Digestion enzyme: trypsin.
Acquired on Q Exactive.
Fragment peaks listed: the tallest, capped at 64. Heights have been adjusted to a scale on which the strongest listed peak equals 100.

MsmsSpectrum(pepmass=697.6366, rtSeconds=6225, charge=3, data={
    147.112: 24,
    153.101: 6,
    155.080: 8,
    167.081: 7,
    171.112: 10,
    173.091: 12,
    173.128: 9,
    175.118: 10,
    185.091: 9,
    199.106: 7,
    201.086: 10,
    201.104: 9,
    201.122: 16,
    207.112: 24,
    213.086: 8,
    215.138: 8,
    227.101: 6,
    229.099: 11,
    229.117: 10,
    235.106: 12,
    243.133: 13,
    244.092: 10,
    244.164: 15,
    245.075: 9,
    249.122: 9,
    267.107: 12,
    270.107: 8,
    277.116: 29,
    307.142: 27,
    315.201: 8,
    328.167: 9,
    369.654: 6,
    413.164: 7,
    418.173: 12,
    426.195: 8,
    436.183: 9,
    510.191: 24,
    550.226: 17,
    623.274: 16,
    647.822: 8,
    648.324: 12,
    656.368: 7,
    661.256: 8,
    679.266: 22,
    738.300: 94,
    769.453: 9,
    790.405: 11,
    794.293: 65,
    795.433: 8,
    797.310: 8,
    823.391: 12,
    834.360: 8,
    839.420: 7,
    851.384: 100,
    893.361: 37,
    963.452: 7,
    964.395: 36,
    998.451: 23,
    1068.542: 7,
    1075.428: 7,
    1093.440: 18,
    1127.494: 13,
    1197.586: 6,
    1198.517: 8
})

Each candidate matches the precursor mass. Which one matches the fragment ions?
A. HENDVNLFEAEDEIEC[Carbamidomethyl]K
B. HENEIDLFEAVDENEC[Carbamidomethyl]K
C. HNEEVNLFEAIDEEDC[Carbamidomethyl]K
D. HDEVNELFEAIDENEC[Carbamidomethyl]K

B fits best. Matched b and y ions per candidate: 4 for A, 18 for B, 3 for C and 6 for D.

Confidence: firm
Assigned peaks:
y1: 147.112
y2: 307.142
y3: 436.183
y4: 550.226
y5: 679.266
y6: 794.293
y7: 893.361
y8: 964.395
y9: 1093.440
b2: 267.107
b4: 510.191
b5: 623.274
b6: 738.300
b6++: 369.654
b7: 851.384
b7++: 426.195
b8: 998.451
b9: 1127.494
y3-H2O: 418.173
y5-H2O: 661.256
y9-H2O: 1075.428
b7-NH3: 834.360
a7: 823.391
int(AV): 171.112
int(EA-CO): 173.091
int(EA): 201.086
int(ID-CO): 201.122
int(EI-CO): 215.138
int(ID): 229.117
int(EI): 243.133
int(EN): 244.092
int(DE): 245.075
int(FE-CO): 249.122
int(FE): 277.116